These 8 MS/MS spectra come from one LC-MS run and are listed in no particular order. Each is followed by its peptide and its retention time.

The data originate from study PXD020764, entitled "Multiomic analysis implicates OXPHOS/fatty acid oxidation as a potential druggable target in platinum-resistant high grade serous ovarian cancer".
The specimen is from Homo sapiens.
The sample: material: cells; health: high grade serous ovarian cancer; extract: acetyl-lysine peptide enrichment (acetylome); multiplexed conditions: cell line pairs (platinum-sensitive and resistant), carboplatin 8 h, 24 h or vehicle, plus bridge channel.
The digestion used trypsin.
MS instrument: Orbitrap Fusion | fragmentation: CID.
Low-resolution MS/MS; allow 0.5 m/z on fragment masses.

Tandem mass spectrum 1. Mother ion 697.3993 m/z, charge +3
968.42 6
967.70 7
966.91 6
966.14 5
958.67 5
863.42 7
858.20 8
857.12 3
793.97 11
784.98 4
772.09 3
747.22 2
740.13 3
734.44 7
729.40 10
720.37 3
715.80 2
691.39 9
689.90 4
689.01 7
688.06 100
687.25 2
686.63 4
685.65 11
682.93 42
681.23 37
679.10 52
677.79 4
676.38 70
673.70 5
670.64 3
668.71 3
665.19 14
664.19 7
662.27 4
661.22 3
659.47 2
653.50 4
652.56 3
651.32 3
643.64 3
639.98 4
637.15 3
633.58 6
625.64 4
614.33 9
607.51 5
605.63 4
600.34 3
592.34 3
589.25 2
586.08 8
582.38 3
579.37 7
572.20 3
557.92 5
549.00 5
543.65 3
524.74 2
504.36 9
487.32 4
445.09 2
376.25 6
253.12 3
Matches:
1) (+229.16)-RIAEK(+42.01)GSTIETEQK(+229.16) (confidence 98%)
Interpreted peaks: 376.25 y1; 504.36 y2; 557.92 b8(2+); 614.33 b9(2+); 679.10 b10(2+); 691.39 parent-H2O(3+); 729.40 b11(2+); 734.44 y4; 793.97 b12(2+); 858.20 b13(2+); 863.42 y5
Recorded at 33.3 min

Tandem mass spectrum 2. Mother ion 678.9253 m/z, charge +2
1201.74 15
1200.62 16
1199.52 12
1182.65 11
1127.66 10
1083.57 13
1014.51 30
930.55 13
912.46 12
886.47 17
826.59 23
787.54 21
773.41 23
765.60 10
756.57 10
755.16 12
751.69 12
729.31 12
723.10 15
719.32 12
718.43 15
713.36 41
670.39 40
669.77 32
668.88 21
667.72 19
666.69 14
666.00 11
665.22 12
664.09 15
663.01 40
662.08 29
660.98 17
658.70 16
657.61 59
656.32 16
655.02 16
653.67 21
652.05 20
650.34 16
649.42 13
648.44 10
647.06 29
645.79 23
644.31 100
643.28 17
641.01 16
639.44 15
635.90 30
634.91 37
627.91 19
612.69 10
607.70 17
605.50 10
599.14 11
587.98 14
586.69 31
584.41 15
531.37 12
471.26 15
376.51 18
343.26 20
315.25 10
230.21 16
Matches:
1) (+229.16)-LQLELSK(+42.01)VR (confidence 99%)
Interpreted peaks: 315.25 a1; 343.26 b1; 471.26 b2; 531.37 y4; 584.41 b3; 644.31 y5; 669.77 parent-H2O(2+); 713.36 b4; 773.41 y6; 826.59 b5; 886.47 y7; 1014.51 y8; 1083.57 b7; 1182.65 b8
Recorded at 82.6 min

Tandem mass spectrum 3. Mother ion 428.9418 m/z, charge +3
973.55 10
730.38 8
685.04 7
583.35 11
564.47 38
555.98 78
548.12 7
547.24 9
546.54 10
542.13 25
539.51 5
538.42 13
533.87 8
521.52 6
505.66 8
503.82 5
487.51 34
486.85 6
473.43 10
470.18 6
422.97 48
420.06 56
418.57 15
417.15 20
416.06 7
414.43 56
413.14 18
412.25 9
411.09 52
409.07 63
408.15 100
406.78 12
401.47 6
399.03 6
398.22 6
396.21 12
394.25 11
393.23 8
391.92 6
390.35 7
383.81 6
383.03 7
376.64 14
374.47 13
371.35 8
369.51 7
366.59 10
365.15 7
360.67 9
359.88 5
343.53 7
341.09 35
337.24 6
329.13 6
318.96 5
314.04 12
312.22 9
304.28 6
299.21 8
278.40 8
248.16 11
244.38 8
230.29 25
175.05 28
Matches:
1) (+229.16)-RTIFLLHR (confidence 98%)
Interpreted peaks: 175.05 y1; 244.38 b2(2+); 312.22 y2; 343.53 y5(2+); 374.47 b4(2+); 422.97 parent-H2O(3+); 487.51 b6(2+) or b2; 538.42 y4; 539.51 y4+i; 547.24 b7-H2O(2+) or b7-NH3(2+); 555.98 b7(2+); 583.35 b3-NH3; 973.55 b6
Recorded at 42.1 min

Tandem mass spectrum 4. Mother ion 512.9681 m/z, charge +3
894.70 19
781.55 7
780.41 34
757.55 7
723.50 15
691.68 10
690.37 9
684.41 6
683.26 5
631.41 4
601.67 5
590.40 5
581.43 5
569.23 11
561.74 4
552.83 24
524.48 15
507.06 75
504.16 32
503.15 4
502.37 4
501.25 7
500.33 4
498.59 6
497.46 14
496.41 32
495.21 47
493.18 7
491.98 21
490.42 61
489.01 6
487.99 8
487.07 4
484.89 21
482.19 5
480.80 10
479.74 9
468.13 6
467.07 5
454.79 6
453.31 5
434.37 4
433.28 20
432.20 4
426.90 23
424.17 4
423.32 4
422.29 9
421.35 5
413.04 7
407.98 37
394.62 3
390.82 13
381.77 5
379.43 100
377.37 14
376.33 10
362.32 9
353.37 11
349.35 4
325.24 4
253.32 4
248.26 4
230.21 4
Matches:
1) (+229.16)-QGPGPGGPK(+42.01)GGK(+229.16) (confidence 99%)
Interpreted peaks: 353.37 b6-H2O(2+); 362.32 b6(2+); 376.33 y1; 379.43 y5(2+); 390.82 b7(2+); 407.98 y6(2+); 433.28 y2; 434.37 y2+i; 484.89 y8(2+); 490.42 y3; 495.21 b3-NH3; 507.06 parent-H2O(3+); 524.48 b9(2+); 552.83 b10(2+); 569.23 b4; 590.40 y11(2+); 723.50 b6; 757.55 y5; 780.41 b7; 781.55 b7+i
Recorded at 16.8 min

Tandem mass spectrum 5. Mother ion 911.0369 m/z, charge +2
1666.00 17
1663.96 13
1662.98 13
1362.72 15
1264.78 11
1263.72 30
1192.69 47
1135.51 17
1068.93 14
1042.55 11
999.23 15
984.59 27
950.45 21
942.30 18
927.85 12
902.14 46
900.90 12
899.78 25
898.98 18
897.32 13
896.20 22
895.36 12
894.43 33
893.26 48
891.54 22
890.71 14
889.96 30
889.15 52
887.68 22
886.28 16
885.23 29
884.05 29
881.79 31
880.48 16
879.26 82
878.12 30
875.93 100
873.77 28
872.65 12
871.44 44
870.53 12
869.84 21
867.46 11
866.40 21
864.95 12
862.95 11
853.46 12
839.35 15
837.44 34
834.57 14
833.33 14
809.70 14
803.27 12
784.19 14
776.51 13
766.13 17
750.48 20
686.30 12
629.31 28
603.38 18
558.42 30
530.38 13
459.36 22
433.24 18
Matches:
1) (+229.16)-TQVAGGQLSFK(+42.01)GK(+229.16) (confidence 99%)
Interpreted peaks: 433.24 y2; 459.36 b2; 530.38 a3; 558.42 b3; 603.38 y3; 629.31 b4; 686.30 b5; 750.48 y4; 837.44 y5; 853.46 b7-H2O; 871.44 b7; 902.14 parent-H2O(2+); 950.45 y6; 984.59 b8; 1135.51 y8; 1192.69 y9; 1263.72 y10; 1264.78 y10+i; 1362.72 y11
Recorded at 63.3 min

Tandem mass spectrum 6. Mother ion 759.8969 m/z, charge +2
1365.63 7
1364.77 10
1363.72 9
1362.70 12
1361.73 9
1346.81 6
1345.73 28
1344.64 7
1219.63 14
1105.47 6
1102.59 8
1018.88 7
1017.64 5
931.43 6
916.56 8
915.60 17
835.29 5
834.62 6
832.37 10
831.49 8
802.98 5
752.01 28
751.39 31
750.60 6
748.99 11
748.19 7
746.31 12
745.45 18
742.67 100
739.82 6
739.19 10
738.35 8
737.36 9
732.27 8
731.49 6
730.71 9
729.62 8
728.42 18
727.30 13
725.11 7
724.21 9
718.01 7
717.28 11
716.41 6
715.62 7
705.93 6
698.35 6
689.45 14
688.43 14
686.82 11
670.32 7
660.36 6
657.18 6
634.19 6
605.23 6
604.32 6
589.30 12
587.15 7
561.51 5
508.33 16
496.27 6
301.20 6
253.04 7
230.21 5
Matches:
1) (+229.16)-ANSSVGK(+42.01)WQDR (confidence 99%)
Interpreted peaks: 301.20 b1; 561.51 a4; 587.15 y4-NH3; 589.30 b4; 604.32 y4; 660.36 a5; 670.32 b5-H2O; 688.43 b5; 727.30 b6-H2O; 728.42 b6-NH3; 745.45 b6; 751.39 parent-H2O(2+); 831.49 y6; 915.60 b7; 916.56 b7+i; 1017.64 y8; 1344.64 b10
Recorded at 25.0 min

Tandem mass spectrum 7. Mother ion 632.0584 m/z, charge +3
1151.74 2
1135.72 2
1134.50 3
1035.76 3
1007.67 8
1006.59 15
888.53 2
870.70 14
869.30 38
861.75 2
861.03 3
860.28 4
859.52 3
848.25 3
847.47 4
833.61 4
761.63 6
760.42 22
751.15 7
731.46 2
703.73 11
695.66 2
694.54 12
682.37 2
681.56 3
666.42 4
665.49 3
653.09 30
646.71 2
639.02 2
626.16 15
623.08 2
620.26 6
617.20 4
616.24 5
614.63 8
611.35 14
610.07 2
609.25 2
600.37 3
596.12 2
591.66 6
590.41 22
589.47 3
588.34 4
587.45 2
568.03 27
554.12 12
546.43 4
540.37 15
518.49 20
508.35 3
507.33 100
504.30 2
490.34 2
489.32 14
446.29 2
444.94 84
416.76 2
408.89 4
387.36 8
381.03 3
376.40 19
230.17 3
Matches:
1) (+229.16)-K(+229.16)GEDFVK(+42.01)TLK(+229.16) (confidence 99%)
Interpreted peaks: 376.40 y1; 387.36 b3(2+); 444.94 b4(2+); 489.32 y2; 490.34 y2+i; 507.33 b9(3+); 518.49 b5(2+); 568.03 b6(2+); 587.45 b1; 590.41 y3; 653.09 b7(2+); 694.54 b8-H2O(2+); 703.73 b8(2+); 760.42 y4 or b9(2+); 859.52 y5; 888.53 b4; 1006.59 y6; 1007.67 y6+i; 1134.50 b6
Recorded at 70.8 min

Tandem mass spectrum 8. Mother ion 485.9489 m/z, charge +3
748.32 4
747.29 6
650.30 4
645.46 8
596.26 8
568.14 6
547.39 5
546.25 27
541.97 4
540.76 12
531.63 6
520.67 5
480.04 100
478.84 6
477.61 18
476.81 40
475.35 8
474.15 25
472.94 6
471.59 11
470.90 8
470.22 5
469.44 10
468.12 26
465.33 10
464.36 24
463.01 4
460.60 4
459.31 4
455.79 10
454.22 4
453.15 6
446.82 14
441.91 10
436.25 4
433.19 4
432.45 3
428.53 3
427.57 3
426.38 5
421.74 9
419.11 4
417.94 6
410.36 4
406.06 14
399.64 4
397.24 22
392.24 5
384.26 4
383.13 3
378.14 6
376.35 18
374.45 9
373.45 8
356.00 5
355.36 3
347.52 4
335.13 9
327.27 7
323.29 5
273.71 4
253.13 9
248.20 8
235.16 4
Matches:
1) (+229.16)-NNHDTVK(+42.01)K(+229.16) (confidence 90%)
Interpreted peaks: 376.35 y1; 397.24 b5-H2O(2+); 406.06 b5(2+); 446.82 b6-H2O(2+); 455.79 b6(2+); 480.04 parent-H2O(3+); 540.76 b7(2+); 546.25 y2; 547.39 y2+i; 645.46 y3
Recorded at 10.4 min